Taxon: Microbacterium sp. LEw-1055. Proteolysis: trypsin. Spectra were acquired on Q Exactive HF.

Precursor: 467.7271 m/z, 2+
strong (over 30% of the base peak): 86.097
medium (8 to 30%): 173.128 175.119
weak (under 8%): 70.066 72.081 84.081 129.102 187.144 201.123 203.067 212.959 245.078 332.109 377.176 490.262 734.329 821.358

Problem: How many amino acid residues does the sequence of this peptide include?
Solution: 8 amino acid residues.

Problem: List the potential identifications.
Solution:
1) LSDELSDR 99%

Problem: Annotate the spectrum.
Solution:
175.119 → y1
377.176 → y3
490.262 → y4
734.329 → y6
821.358 → y7
201.123 → b2
173.128 → a2
203.067 → internal SD
245.078 → internal DE
332.109 → internal SDE
86.097 → immonium L/I

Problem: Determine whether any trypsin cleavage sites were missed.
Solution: None.

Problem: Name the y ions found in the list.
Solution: y1, y3, y4, y6 and y7.